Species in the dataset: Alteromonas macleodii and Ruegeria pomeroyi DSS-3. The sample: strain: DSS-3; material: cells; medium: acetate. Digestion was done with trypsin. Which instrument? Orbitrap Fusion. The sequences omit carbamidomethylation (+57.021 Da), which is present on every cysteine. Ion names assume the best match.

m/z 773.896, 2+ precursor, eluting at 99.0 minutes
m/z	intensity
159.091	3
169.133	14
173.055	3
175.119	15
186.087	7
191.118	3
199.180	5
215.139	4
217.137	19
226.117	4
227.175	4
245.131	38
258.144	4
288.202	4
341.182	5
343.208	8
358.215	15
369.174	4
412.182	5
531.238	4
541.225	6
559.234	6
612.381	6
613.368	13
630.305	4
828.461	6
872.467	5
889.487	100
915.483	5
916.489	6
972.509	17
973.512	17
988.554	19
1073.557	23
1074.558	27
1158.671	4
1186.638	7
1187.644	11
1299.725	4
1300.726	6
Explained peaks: [(175.119, "y1 +R"), (288.202, "y2 +L"), (889.487, "y8"), (988.554, "y9 +V"), (1158.671, "y11 +GL"), (173.055, "b2 +GD"), (559.234, "b6"), (872.467, "y8-NH3"), (541.225, "b6-H2O"), (531.238, "a6"), (258.144, "internal SGL")]
Best match: GDESGLVPTAGQFLR
Reliability: good
Could also be: nothing close
Modifications: none
From protein: Pyridoxamine 5'-phosphate oxidase family protein (SPO3596, Q5LMG7)
Position in protein: 162-176
Taxon: Ruegeria pomeroyi
Observed mass: 1545.777 Da
Order not shown by the fragments: G1-D2, E3-S4, G5-L6, P8-F13